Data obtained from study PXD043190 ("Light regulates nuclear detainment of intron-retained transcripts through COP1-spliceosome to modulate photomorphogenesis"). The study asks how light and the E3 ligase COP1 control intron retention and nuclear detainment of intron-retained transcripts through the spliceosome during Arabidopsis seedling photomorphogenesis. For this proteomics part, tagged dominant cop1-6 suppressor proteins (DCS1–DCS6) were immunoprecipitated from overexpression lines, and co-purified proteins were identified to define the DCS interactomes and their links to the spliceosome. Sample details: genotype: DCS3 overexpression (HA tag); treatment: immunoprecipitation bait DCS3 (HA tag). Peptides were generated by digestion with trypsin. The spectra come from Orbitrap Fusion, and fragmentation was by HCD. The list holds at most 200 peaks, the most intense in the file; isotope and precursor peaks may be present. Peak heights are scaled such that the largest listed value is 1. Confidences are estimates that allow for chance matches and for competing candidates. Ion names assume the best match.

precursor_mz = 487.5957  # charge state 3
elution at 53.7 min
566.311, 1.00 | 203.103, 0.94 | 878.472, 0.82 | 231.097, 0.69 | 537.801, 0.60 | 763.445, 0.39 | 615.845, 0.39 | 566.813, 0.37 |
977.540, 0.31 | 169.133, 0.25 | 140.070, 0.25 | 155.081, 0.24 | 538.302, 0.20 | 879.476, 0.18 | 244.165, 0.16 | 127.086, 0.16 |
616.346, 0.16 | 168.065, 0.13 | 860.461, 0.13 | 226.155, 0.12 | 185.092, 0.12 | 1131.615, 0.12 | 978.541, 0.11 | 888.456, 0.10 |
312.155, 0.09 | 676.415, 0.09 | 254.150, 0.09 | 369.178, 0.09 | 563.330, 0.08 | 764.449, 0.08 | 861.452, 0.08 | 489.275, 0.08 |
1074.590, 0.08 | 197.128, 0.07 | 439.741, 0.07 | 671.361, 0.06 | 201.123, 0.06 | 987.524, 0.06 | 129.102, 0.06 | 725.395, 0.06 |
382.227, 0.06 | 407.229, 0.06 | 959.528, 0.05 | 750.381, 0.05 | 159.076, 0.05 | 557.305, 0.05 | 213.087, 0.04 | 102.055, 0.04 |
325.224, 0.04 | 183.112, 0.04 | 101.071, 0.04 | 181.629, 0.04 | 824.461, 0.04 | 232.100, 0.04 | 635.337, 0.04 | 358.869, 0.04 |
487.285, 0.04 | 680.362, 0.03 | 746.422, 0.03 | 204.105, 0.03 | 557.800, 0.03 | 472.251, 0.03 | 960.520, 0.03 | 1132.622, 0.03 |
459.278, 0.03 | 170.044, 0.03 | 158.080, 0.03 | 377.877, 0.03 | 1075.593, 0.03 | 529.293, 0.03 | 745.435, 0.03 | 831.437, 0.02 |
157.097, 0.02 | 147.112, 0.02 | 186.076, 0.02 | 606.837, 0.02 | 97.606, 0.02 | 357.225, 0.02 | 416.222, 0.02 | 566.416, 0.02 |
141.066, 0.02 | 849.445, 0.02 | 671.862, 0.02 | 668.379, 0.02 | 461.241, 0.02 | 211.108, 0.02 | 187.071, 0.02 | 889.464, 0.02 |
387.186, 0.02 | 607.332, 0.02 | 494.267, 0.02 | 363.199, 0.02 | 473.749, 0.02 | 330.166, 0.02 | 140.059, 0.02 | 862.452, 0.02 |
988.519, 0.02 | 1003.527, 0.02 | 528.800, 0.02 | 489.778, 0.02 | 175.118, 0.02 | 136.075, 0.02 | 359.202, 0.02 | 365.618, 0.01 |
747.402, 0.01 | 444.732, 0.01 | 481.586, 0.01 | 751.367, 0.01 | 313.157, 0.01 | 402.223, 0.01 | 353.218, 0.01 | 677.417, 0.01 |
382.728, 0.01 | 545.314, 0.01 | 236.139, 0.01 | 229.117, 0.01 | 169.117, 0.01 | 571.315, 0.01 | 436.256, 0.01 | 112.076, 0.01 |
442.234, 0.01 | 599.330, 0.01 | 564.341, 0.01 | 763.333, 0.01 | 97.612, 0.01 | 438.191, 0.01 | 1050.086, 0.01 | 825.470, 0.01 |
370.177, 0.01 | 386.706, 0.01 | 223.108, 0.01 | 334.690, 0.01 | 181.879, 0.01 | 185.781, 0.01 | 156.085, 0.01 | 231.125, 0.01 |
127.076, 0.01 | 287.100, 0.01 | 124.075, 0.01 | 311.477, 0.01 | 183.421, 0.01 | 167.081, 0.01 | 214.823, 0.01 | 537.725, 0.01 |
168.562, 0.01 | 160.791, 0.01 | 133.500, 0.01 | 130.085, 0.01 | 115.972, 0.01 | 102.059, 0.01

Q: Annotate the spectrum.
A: y1 (147.112); y2 (244.165); y3 (407.229); y4 (563.330); y5 (676.415); y6 (763.445); y6^2 (382.227); y7 (878.472); y7^2 (439.741); y8 (977.540); y8^2 (489.275); y9 (1074.590); y9^2 (537.801); y10 (1131.615); y10^2 (566.311); y10^3 (377.877); y11^2 (615.845); y12^2 (680.362); b2 (231.097); b3 (330.166); b4 (387.186); y1-H2O (129.102); y1-NH3 (130.085); y2-H2O (226.155); y6-H2O (745.435); y6-NH3 (746.422); y7-H2O (860.461); y7-NH3 (861.452); y8-H2O (959.528); y8-NH3 (960.520); y9-H2O^2 (528.800); y10-H2O^2 (557.305); y11-H2O^2 (606.837); y12-H2O^2 (671.361); b2-H2O (213.087); b3-H2O (312.155); b4-H2O (369.178); a2 (203.103); int(GP-CO) (127.086); int(GP) (155.081); int(VG) (157.097); int(PV-CO) (169.133); int(SL-H2O) (183.112); int(PV) (197.128); int(SL) (201.123); int(EV-H2O) (211.108); int(EV) (229.117); int(VGP) (254.150); int(VGPV) (353.218); int(SLR) (357.225); int(DSLR) (472.251); imm. E (102.055); imm. Y (136.075); int(GP) isotope (156.085); a2 isotope (204.105); b2 isotope (232.100); b3-H2O isotope (313.157); b4-H2O isotope (370.177); y6^2 isotope (382.728); y8^2 isotope (489.778); y9^2 isotope (538.302); y10^2 isotope (566.813); y11^2 isotope (616.346); y12-H2O^2 isotope (671.862); y5 isotope (677.417); y6 isotope (764.449); y7-NH3 isotope (862.452); y7 isotope (879.476); y8 isotope (978.541); y9 isotope (1075.593); y10 isotope (1132.622)

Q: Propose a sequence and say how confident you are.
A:
- TEVGPVDSLRYPK: 99%